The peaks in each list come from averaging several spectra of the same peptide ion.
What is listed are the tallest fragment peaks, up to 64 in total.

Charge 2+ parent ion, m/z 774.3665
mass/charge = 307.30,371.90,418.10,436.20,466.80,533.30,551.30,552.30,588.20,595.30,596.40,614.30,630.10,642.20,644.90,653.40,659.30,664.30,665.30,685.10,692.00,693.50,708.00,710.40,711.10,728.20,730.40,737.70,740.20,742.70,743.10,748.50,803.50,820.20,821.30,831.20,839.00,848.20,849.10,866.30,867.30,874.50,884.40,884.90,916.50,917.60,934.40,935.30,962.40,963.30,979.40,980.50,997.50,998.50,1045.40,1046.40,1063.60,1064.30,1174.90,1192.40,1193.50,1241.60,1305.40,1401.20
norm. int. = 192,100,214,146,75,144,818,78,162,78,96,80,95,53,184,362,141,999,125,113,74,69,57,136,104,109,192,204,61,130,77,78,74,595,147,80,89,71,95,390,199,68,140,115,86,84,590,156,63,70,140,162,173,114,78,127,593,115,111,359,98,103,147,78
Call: ELLEENGVLDEC[Carbamidomethyl]K, 99%
Molecular formula: C64H106N16O26S
Protein match: Extragenic suppressor of kinetochore protein 1 (ekc1, O74511)
Residues whose order the peaks leave open: E1-L2, G7-V8, C12-K13
Peak labels: y2 at 307.30 | y3 at 436.20 | y4 at 551.30 | y5 at 664.30 | y7 at 820.20 | y8 at 934.40 | y9 at 1063.60 | y10 at 1192.40 | y11 at 1305.40 | y11^2 at 653.40 | b5 at 614.30 | b6 at 728.20 | b8 at 884.40 | b9 at 997.50 | b11 at 1241.60 | y3-18 at 418.10 | y7-17 at 803.50 | y8-18 at 916.50 | y9-18 at 1045.40 | y9-17 at 1046.40 | b5-18 at 596.40 | b8-18 at 866.30 | b9-18 at 979.40 | b9-17 at 980.50 | y4+i at 552.30 | y5+i at 665.30 | y7+i at 821.30 | b8-18+i at 867.30 | y8+i at 935.30 | b9+i at 998.50 | y10+i at 1193.50

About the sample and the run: The biological material was derived from Schizosaccharomyces pombe. Precursors were fragmented using CID. Fragment tolerance: 0.5 m/z.